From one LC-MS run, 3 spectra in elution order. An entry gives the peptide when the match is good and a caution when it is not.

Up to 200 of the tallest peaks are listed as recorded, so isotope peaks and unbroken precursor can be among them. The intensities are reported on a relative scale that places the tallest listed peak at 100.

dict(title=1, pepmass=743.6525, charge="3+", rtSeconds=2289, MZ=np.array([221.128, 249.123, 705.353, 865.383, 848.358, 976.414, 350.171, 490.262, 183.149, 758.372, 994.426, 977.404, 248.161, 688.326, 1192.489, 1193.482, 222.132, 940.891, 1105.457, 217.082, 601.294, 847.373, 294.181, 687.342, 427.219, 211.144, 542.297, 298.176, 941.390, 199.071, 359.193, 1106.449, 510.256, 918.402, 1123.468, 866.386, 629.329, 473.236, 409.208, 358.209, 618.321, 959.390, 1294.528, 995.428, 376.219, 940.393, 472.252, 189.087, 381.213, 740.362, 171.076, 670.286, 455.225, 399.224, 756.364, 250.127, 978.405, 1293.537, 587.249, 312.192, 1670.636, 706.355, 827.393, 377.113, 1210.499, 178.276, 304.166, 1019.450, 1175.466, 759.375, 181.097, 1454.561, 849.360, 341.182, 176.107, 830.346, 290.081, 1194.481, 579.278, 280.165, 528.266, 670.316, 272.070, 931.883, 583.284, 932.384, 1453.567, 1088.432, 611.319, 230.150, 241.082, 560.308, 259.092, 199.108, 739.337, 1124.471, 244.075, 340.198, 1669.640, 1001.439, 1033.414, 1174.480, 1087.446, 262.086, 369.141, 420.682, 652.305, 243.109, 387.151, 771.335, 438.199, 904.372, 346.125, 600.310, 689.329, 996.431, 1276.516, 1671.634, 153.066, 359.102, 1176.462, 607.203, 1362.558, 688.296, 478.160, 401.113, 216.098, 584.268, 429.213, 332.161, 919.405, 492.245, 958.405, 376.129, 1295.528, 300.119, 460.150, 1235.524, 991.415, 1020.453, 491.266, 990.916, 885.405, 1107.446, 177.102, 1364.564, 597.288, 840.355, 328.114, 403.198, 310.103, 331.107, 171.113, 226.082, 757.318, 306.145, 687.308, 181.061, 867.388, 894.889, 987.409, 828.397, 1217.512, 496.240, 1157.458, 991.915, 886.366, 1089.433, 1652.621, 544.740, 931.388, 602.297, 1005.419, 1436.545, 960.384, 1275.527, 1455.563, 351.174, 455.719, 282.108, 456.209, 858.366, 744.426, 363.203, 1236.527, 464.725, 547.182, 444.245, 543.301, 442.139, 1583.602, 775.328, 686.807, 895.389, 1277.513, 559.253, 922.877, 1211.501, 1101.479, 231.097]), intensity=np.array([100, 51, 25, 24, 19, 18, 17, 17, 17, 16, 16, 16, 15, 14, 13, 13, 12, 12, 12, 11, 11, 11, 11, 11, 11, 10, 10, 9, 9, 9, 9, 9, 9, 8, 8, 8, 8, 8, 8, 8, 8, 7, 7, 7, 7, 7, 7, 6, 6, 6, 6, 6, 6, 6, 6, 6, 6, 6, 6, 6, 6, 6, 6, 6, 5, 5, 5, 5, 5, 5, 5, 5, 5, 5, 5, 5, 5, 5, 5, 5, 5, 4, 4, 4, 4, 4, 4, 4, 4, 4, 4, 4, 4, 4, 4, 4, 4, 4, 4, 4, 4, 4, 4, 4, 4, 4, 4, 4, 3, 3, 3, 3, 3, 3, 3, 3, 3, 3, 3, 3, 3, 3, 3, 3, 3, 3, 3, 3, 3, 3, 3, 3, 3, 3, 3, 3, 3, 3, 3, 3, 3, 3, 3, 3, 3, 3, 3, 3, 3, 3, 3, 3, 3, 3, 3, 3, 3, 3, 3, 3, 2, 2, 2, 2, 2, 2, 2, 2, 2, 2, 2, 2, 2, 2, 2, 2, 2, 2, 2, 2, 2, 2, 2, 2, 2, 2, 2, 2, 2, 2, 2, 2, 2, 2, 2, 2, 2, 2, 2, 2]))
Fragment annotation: 171.076 -> int. S[Dehydrated]E-CO; 171.113 -> int. TP-CO; 181.061 -> int. S[Dehydrated]E-H2O; 181.097 -> int. TP-H2O; 183.149 -> int. PL-CO; 189.087 -> int. TS; 199.071 -> int. S[Dehydrated]E; 199.108 -> int. TP; 211.144 -> int. PL; 216.098 -> int. SQ; 217.082 -> int. SE; 221.128 -> a2; 222.132 -> a2 isotope; 230.150 -> y2-H2O; 231.097 -> int. EE-CO; 241.082 -> int. EE-H2O; 243.109 -> int. QN; 244.075 -> int. C[Carbamidomethyl]T-H2O; 248.161 -> y2; 249.123 -> b2; 250.127 -> b2 isotope; 259.092 -> int. EE; 262.086 -> int. C[Carbamidomethyl]T; 272.070 -> int. EC[Carbamidomethyl]-H2O; 280.165 -> int. PLS[Dehydrated]; 290.081 -> int. EC[Carbamidomethyl]; 294.181 -> int. TPL-H2O; 312.192 -> int. TPL; 328.114 -> int. SEE-H2O; 332.161 -> b3-H2O; 346.125 -> int. SEE; 350.171 -> b3; 351.174 -> b3 isotope; 358.209 -> y3-H2O; 359.102 -> int. S[Dehydrated]EC[Carbamidomethyl]; 359.193 -> y3-NH3; 376.129 -> int. C[Carbamidomethyl]SQ; 376.219 -> y3; 377.113 -> int. EC[Carbamidomethyl]S; 381.213 -> int. TPLS[Dehydrated]; 409.208 -> int. PLS[Dehydrated]E; 429.213 -> b4-H2O; 460.150 -> int. S[Dehydrated]EC[Carbamidomethyl]T; 472.252 -> y4-H2O; 473.236 -> y4-NH3; 478.160 -> int. EC[Carbamidomethyl]TS; 490.262 -> y4; 491.266 -> y4 isotope; 542.297 -> b5-H2O; 543.301 -> b5-H2O isotope; 560.308 -> b5; 600.310 -> y5-H2O; 601.294 -> y5-NH3; 602.297 -> y5-NH3 isotope; 611.319 -> b6-H2O; 618.321 -> y5; 629.329 -> b6; 670.286 -> int. PLS[Dehydrated]EC[Carbamidomethyl]T; 687.342 -> y6-H2O; 688.326 -> y6-NH3; 689.329 -> y6-NH3 isotope; 705.353 -> y6; 706.355 -> y6 isotope; 740.362 -> b7-H2O; 758.372 -> b7; 759.375 -> b7 isotope; 847.373 -> y7-H2O; 848.358 -> y7-NH3; 849.360 -> y7-NH3 isotope; 865.383 -> y7; 866.386 -> y7 isotope; 867.388 -> y7 2nd isotope; 918.402 -> b8; 919.405 -> b8 isotope; 931.388 -> y16-H2O++; 931.883 -> y16-NH3++; 932.384 -> y16-NH3++ isotope; 940.393 -> y16++; 940.891 -> y16++ isotope; 941.390 -> y16++ 2nd isotope; 976.414 -> y8-H2O; 977.404 -> y8-NH3; 978.405 -> y8-NH3 isotope; 990.916 -> y17++; 991.415 -> y17++ isotope; 991.915 -> y17++ 2nd isotope; 994.426 -> y8; 995.428 -> y8 isotope; 996.431 -> y8 2nd isotope; 1001.439 -> b9-H2O; 1019.450 -> b9; 1020.453 -> b9 isotope; 1105.457 -> y9-H2O; 1123.468 -> y9; 1124.471 -> y9 isotope; 1192.489 -> y10-H2O; 1210.499 -> y10; 1211.501 -> y10 isotope; 1217.512 -> b11-H2O; 1235.524 -> b11; 1236.527 -> b11 isotope; 1293.537 -> y11-H2O; 1294.528 -> y11-NH3; 1295.528 -> y11-NH3 isotope; 1364.564 -> b12; 1453.567 -> y12-H2O; 1454.561 -> y12-NH3; 1455.563 -> y12-NH3 isotope; 1583.602 -> y13-NH3; 1652.621 -> y14-NH3; 1669.640 -> y14; 1670.636 -> y14 isotope; 1671.634 -> y14 2nd isotope
ID: TFTPLS[Dehydrated]EC[Carbamidomethyl]TSEEC[Carbamidomethyl]SQNQTK, moderate

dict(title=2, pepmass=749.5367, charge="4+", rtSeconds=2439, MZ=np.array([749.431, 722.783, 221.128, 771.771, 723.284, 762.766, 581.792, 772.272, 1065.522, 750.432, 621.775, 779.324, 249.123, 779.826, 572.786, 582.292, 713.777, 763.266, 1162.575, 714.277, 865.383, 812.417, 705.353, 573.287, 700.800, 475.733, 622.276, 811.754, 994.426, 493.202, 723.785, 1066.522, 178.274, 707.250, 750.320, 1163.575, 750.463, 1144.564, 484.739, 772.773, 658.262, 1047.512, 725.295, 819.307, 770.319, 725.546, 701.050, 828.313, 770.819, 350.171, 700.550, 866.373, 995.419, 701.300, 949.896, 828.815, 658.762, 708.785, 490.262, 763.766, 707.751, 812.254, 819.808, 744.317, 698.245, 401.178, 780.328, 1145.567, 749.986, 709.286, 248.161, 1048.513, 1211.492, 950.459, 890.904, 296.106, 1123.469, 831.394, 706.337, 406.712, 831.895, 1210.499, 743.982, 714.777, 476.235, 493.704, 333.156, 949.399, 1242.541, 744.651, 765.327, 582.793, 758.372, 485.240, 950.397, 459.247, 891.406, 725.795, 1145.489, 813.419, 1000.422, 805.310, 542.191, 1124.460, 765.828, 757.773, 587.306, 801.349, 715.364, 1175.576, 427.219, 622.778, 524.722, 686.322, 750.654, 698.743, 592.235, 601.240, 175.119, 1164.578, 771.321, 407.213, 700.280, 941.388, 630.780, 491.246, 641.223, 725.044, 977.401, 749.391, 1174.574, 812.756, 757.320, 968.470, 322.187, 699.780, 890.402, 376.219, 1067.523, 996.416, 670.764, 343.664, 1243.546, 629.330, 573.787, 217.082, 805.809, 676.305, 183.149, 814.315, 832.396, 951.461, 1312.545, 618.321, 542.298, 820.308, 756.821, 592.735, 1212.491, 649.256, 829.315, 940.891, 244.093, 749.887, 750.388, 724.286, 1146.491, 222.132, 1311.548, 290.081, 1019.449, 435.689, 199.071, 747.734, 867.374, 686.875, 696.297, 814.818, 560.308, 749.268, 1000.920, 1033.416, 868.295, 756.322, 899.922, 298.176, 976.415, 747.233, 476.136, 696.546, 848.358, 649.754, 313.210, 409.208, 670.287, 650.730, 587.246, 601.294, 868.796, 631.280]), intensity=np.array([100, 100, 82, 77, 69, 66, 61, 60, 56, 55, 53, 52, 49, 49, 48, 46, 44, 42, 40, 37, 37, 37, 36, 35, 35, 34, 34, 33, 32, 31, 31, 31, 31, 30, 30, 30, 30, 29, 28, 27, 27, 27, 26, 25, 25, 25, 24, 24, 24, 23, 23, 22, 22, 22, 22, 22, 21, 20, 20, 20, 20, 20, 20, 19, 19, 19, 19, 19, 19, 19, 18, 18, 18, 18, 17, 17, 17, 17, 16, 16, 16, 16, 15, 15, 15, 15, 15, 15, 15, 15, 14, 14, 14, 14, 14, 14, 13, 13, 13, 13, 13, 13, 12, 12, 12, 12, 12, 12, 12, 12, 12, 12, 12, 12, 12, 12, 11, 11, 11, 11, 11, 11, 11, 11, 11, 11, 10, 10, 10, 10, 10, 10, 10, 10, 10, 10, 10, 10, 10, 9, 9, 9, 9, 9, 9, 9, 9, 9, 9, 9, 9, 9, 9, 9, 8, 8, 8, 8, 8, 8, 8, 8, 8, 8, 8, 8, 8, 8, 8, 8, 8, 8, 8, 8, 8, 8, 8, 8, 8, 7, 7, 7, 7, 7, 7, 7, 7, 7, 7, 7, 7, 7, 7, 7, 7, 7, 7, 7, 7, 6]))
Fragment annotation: 175.119 -> y1; 313.210 -> b2; 322.187 -> y2; 343.664 -> b5++; 401.178 -> b6++; 406.712 -> y6++; 407.213 -> y6++ isotope; 435.689 -> b7-H3PO4++; 459.247 -> y3; 493.202 -> b8-H3PO4++; 493.704 -> b8-H3PO4++ isotope; 524.722 -> y8-H3PO4++; 542.191 -> b8++; 587.306 -> y4; 601.240 -> b10-H3PO4++; 621.775 -> y10-H3PO4++; 622.276 -> y10-H3PO4++ isotope; 622.778 -> y10-H3PO4++ 2nd isotope; 641.223 -> b10-H2O++; 658.262 -> b11-H3PO4++; 658.762 -> b11-H3PO4++ isotope; 670.764 -> y10++; 686.322 -> b5; 698.245 -> b11-H2O++; 698.743 -> b11-H2O++ isotope; 707.250 -> b11++; 707.751 -> b11++ isotope; 715.364 -> y5; 722.783 -> b12-H3PO4++; 723.284 -> b12-H3PO4++ isotope; 723.785 -> b12-H3PO4++ 2nd isotope; 724.286 -> b12-H3PO4++ 3rd isotope; 725.044 -> precursor-H3PO4++++; 725.295 -> precursor-H3PO4++++ isotope; 725.546 -> precursor-H3PO4++++ 2nd isotope; 725.795 -> precursor-H3PO4++++ 3rd isotope; 762.766 -> b12-H2O++; 763.266 -> b12-H2O++ isotope; 763.766 -> b12-H2O++ 2nd isotope; 771.771 -> b12++; 772.272 -> b12++ isotope; 772.773 -> b12++ 2nd isotope; 779.324 -> b13-H3PO4++; 779.826 -> b13-H3PO4++ isotope; 780.328 -> b13-H3PO4++ 2nd isotope; 801.349 -> b6; 812.417 -> y6; 813.419 -> y6 isotope; 819.307 -> b13-H2O++; 819.808 -> b13-H2O++ isotope; 820.308 -> b13-H2O++ 2nd isotope; 828.313 -> b13++; 828.815 -> b13++ isotope; 829.315 -> b13++ 2nd isotope; 1145.489 -> y9-H3PO4; 1146.491 -> y9-H3PO4 isotope; 1242.541 -> y10-H3PO4; 1243.546 -> y10-H3PO4 isotope
ID: RREEDDS[Phospho]DSENELPPS[Phospho]S[Phospho]PQQHFR, high

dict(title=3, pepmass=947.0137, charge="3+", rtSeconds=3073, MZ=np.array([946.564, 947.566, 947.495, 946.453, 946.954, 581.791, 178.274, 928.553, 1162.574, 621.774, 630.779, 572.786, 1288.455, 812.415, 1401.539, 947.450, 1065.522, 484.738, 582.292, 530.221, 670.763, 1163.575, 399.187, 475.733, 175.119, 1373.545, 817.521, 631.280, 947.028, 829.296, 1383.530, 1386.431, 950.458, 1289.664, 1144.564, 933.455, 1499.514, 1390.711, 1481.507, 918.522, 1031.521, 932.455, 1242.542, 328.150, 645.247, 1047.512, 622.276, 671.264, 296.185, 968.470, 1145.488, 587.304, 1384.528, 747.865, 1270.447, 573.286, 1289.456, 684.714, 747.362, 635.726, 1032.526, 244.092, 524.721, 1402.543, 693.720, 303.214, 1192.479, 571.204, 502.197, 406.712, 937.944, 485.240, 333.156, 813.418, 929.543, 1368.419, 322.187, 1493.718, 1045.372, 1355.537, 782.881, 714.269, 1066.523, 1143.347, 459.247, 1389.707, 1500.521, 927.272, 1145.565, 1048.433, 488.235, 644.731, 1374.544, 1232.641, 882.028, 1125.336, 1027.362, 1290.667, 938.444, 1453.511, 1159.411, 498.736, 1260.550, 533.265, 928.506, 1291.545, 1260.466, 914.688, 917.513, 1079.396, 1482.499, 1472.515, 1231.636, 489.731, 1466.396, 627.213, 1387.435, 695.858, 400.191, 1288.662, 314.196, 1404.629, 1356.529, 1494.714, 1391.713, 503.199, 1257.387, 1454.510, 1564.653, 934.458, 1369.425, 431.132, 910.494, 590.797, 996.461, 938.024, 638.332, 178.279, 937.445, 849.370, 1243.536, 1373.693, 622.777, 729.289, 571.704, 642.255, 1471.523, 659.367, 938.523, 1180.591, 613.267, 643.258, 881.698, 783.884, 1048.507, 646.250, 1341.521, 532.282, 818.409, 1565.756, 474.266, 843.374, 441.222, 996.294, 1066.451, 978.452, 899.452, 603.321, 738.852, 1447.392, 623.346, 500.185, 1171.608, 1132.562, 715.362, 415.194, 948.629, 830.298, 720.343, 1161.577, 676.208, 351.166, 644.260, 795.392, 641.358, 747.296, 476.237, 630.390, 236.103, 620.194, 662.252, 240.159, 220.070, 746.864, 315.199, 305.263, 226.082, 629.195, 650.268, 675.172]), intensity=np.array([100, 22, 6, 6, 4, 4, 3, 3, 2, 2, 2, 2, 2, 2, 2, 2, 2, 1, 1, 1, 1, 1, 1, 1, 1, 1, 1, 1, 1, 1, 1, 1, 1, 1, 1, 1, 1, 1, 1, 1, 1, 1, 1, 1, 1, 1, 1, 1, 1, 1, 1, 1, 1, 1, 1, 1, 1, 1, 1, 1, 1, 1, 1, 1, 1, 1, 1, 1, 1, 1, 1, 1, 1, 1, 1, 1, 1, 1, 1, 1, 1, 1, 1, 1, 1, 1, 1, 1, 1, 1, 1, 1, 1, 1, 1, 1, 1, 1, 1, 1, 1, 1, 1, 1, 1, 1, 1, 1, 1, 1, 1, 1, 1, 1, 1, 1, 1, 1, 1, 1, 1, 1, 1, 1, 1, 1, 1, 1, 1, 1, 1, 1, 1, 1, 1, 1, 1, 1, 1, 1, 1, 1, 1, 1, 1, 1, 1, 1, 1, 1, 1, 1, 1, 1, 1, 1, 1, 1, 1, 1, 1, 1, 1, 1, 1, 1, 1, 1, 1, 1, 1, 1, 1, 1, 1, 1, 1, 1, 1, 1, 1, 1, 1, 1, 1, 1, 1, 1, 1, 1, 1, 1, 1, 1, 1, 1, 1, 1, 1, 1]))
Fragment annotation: 175.119 -> y1; 322.187 -> y2; 406.712 -> y6++; 415.194 -> b3; 441.222 -> y7-H3PO4++; 459.247 -> y3; 524.721 -> y8-H3PO4++; 530.221 -> b4; 587.304 -> y4; 620.194 -> b10-H2O++; 621.774 -> y10-H3PO4++; 622.276 -> y10-H3PO4++ isotope; 622.777 -> y10-H3PO4++ 2nd isotope; 629.195 -> b10++; 644.731 -> b11-H3PO4++; 645.247 -> b5; 646.250 -> b5 isotope; 662.252 -> y10-NH3++; 670.763 -> y10++; 671.264 -> y10++ isotope; 684.714 -> b11-H2O++; 693.720 -> b11++; 714.269 -> b6-H3PO4; 715.362 -> y5; 795.392 -> y6-NH3; 812.415 -> y6; 813.418 -> y6 isotope; 829.296 -> b7-H3PO4; 830.298 -> b7-H3PO4 isotope; 927.272 -> b7; 996.294 -> b8-H2O; 1045.372 -> b9-H3PO4; 1048.433 -> y8-H3PO4; 1125.336 -> b9-H2O; 1143.347 -> b9; 1145.488 -> y9-H3PO4; 1159.411 -> b10-H3PO4; 1242.542 -> y10-H3PO4; 1243.536 -> y10-H3PO4 isotope; 1257.387 -> b10; 1288.455 -> b11-H3PO4; 1289.456 -> b11-H3PO4 isotope; 1368.419 -> b11-H2O; 1369.425 -> b11-H2O isotope; 1386.431 -> b11; 1387.435 -> b11 isotope; 1401.539 -> b12-H3PO4; 1402.543 -> b12-H3PO4 isotope; 1471.523 -> a12; 1472.515 -> a12 isotope; 1481.507 -> b12-H2O; 1482.499 -> b12-H2O isotope; 1499.514 -> b12; 1500.521 -> b12 isotope
ID: REEDDS[Phospho]DSENELPPS[Phospho]S[Phospho]PQQHFR, very high

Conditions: The biological source of the sample is Saccharomyces cerevisiae. The protein sample was treated with trypsin for digestion. Measurements were performed with Orbitrap Fusion Lumos as the instrument.